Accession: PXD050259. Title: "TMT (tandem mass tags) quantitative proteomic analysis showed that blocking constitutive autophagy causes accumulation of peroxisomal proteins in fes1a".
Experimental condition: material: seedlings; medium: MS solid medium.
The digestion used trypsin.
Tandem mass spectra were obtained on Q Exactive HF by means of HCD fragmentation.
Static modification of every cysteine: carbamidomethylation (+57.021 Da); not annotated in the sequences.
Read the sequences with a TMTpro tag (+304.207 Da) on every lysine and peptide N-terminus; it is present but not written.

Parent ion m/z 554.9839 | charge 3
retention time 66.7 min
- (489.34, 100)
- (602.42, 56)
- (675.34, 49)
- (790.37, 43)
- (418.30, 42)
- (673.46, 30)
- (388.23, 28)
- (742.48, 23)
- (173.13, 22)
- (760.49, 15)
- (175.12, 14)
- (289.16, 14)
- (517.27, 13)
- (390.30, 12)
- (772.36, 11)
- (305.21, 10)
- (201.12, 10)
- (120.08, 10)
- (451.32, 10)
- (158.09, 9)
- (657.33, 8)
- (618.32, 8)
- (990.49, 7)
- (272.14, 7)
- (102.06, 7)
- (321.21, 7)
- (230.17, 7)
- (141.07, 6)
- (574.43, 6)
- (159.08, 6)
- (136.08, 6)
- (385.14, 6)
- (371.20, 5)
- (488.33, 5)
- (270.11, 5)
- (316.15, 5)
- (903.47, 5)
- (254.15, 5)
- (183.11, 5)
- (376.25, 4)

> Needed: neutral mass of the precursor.
1661.930 Da, from (m/z − 1.00728) × 3.

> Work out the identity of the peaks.
y1 = 175.12, y3 = 289.16, y4 = 388.23, y5 = 517.27, y6 = 618.32, y7 = 675.34, y8 = 790.37, y10 = 990.49, b1 = 418.30, b2 = 489.34, b3 = 602.42, b4 = 673.46, b5 = 760.49, y1-NH3 = 158.09, y3-NH3 = 272.14, y4-NH3 = 371.20, y7-H2O = 657.33, y8-H2O = 772.36, b5-H2O = 742.48, a1 = 390.30, a3 = 574.43, internal-AS-H2O = 141.07, internal-AS = 159.08, internal-SL-CO = 173.13, internal-SL-H2O = 183.11, internal-SL = 201.12, internal-SLD = 316.15, Imm-E = 102.06, cleaved tag = 305.21

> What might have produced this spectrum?
1. IAIASLDGTEVGGR (very high)

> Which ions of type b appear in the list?
b1, b2, b3, b4 and b5.

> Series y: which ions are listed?
y1, y3, y4, y5, y6, y7, y8 and y10.